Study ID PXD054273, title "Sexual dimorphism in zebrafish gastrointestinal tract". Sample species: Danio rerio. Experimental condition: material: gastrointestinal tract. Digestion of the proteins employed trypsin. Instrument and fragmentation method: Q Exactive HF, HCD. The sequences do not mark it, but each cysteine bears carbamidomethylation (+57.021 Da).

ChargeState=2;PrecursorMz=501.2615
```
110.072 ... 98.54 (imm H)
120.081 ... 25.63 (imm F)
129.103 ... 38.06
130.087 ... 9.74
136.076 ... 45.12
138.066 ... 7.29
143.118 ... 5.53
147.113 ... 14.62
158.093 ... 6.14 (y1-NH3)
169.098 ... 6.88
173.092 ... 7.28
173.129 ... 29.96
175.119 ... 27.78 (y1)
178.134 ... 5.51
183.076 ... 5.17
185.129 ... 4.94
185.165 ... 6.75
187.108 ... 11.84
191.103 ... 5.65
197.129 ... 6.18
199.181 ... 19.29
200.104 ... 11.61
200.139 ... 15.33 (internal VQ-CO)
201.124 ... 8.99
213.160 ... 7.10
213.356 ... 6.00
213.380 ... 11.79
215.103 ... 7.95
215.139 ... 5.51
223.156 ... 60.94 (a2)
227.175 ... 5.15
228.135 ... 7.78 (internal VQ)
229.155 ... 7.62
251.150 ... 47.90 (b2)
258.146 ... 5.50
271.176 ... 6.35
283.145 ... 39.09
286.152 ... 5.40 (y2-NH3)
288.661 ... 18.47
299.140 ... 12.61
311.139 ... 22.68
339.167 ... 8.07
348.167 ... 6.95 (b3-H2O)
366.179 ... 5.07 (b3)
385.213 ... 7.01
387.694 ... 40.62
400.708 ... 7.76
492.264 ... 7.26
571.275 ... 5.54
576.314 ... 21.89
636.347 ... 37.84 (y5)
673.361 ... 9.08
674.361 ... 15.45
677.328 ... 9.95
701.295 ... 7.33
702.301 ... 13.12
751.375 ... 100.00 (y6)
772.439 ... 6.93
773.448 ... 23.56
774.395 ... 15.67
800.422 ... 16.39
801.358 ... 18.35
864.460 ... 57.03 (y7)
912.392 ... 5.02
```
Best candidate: HLDSFVQR, probability 99%
Mods: none | Formula: C44H68N14O13 | Theoretical neutral mass: 1000.5090 Da | Share of listed intensity explained: 44% | Cleavages seen: 4 of 7 | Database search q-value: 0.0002 | Protein's organism: Danio rerio | Order not shown by the fragments: S4-Q7